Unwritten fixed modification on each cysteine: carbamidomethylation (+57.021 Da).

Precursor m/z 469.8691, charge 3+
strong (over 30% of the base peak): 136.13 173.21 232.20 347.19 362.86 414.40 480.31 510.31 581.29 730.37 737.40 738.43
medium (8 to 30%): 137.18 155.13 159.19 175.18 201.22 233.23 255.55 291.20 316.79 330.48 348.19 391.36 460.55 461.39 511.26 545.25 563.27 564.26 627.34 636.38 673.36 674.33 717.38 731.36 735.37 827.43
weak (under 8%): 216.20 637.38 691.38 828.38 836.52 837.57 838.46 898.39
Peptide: [+42.0106]-EHGNTPGYYDGR
How sure: 85%
Modified residues: acetylation on the N-terminus | Calculated monoisotopic mass: 1406.5851 Da | Mass error: +0.3 ppm | Bond coverage: 9 of 11 | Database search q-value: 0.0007 | Neutral mass: 1406.585 Da | Order taken from the database: E1-H2, G3-N4
Peaks accounted for: 175.18 is y1 | 232.20 is y2 | 347.19 is y3 | 510.31 is y4 | 673.36 is y5 | 730.37 is y6 | 827.43 is y7 | 414.40 is y7²⁺ | 155.13 is b2²⁺ | 480.31 is b4 | 581.29 is b5 | 735.37 is b7 | 898.39 is b8 | 563.27 is b5-H2O | 717.38 is b7-H2O | 291.20 is b2-H2O or b5²⁺ | 136.13 is immonium Y | 511.26 is y4 isotope | 674.33 is y5 isotope | 731.36 is y6 isotope | 828.38 is y7 isotope

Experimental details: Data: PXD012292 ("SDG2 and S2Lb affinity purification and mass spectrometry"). The sample comes from Arabidopsis thaliana. The sample was digested using trypsin. Source instrument: Orbitrap Fusion. Low-resolution MS/MS; allow 0.5 m/z on fragment masses.